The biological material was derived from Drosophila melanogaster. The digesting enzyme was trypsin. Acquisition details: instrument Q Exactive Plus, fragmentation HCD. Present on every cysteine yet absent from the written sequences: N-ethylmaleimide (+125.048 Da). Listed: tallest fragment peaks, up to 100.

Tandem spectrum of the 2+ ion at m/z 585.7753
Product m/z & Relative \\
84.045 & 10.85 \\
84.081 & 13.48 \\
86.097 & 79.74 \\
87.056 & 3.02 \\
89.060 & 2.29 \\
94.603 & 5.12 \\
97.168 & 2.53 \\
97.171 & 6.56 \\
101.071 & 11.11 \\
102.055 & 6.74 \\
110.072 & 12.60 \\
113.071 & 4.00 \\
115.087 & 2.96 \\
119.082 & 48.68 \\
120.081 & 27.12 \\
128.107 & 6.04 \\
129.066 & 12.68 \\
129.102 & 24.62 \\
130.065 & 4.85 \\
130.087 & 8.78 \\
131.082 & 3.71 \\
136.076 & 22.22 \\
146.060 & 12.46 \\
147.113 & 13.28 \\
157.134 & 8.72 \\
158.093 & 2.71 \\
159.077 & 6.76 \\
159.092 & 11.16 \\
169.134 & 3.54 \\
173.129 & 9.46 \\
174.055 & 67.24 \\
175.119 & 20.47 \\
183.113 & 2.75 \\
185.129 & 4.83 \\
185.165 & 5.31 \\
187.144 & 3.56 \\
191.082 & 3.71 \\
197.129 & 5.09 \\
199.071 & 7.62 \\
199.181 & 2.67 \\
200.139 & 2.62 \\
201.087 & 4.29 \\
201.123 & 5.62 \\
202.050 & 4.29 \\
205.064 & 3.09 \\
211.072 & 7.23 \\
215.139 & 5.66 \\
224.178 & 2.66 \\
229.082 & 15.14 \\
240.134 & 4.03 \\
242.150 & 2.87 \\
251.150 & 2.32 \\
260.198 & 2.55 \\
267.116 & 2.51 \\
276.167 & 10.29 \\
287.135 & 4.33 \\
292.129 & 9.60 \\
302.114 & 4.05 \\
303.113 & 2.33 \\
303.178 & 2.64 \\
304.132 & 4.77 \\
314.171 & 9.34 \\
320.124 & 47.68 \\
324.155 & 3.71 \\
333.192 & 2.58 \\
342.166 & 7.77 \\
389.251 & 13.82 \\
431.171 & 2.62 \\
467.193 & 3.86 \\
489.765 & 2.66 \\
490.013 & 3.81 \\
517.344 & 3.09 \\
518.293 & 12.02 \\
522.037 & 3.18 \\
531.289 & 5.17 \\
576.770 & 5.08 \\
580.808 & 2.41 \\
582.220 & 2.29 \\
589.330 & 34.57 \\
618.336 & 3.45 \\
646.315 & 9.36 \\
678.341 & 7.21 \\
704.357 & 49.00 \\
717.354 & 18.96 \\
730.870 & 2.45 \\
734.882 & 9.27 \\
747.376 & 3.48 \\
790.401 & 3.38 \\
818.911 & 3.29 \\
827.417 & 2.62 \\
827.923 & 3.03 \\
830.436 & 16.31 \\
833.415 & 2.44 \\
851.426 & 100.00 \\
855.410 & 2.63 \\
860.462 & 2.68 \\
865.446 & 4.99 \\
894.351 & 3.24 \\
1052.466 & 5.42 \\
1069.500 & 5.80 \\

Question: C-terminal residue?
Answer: The residue is arginine (R).

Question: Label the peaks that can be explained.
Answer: y1 +R (175.12), y2 +T (276.17), y3 +I (389.25), y4 +E (518.29), y5 +A (589.33), y6 +D (704.36), y7 +F (851.43), y8 +W(diox) (1069.50), b2 +TW(diox) (320.12), b3 +F (467.19), b4 +D (582.22), y1-NH3 (158.09), y7-H2O (833.42), y8-NH3 (1052.47), b2-H2O (302.11), a2 (292.13), prec-H2O++ (576.77), internal IT-CO (187.14), internal IT-H2O (197.13), internal AE (201.09), internal IT (215.14), internal AEI (314.17), immonium E-H2O (84.05), immonium L/I (86.10), immonium E (102.06), immonium F (120.08), immonium W (159.09)

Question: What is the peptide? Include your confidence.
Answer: TW(diox)FDAEITR
Estimated confidence: 0.90

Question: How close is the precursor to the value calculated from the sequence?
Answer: Using the theoretical m/z of 585.7749, one obtains an error of +0.6 ppm.

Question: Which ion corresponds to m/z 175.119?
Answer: m/z 175.119 is assigned as y1, that is, the last residue (R), charge 1+.

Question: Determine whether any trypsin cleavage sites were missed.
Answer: The peptide contains none.

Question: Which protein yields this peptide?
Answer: Bifunctional glutamate/proline--tRNA ligase (GluProRS, P28668), residues 1263 to 1271 (shared; other genes: 1).